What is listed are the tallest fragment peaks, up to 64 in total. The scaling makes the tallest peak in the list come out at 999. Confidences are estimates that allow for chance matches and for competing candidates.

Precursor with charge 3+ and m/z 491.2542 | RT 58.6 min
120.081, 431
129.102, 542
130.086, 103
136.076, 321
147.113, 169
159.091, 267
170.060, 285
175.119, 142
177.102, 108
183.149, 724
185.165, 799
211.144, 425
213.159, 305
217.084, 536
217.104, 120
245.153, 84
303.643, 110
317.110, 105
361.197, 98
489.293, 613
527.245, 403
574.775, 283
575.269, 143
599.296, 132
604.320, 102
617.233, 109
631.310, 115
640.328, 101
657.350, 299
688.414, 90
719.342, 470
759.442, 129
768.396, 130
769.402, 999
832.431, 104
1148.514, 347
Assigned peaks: y1 +K = 147.113, y3 +WR = 489.293, y3++ = 245.153, y4 +D = 604.320, y5 +D = 719.342, y6 +L = 832.431, y9++ +SND = 574.775, y10++ +L = 631.310, b2 +IP = 211.144, b6 = 640.328, y1-H2O = 129.102, y1-NH3 = 130.086, a2 = 183.149, internal SND = 317.110, internal PLSND = 527.245, W immonium = 159.091
Peptide: IPLSNDLDDWRK (99%)
Modifications: none
Precursor mass error: -4.0 ppm
Explained intensity: 45%
Cleavages seen: 7 of 11
Protein match: Ribonucleoside-diphosphate reductase subunit beta (nrdF, A0AAX1K4Q9)
Location: 35-46
Species: Streptococcus mutans

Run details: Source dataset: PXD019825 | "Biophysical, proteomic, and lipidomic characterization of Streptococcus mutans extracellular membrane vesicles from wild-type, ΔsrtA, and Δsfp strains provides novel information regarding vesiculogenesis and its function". The sample under study is from Streptococcus mutans serotype C. Sample details: material: cytoplasmic membrane; medium: Terleckyj defined medium; genotype: sfp deletion. Enzyme: trypsin. These spectra were measured on Q Exactive HF.